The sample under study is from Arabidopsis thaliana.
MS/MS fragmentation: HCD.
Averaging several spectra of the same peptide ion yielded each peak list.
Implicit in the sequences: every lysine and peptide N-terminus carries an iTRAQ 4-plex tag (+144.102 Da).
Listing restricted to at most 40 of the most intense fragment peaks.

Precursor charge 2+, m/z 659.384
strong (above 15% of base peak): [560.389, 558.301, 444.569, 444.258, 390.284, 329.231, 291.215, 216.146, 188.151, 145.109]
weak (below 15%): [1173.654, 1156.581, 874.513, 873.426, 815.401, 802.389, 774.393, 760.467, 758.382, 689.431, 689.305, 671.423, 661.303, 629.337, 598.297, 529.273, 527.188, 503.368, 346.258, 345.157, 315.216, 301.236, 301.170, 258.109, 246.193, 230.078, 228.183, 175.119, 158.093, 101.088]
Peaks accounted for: 291.22 -> y(1), 390.28 -> y(2), 503.37 -> y(3), 560.39 -> y(4), 689.43 -> y(5), 760.47 -> y(6), 874.51 -> y(7), 216.15 -> b(1), 329.23 -> b(2), 444.26 -> b(3), 558.30 -> b(4), 629.34 -> b(5), 758.38 -> b(6), 815.40 -> b(7), 671.42 -> y(5)-H2O, 188.15 -> a(1), 301.24 -> a(2), 230.08 -> internal DN, 258.11 -> internal AEG, 145.11 -> tag ion
Peptide matches:
1. AIDNAEGLVK 99%
Mods: only the fixed ones | Calculated mass: 1316.7544 Da | Share of listed intensity explained: 79% | Cleavages seen: 9 of 9 | From protein: Dihydrolipoyl dehydrogenase 1, mitochondrial (LPD1, Q9M5K3) | Organism: Arabidopsis thaliana | Residues whose order the peaks leave open: none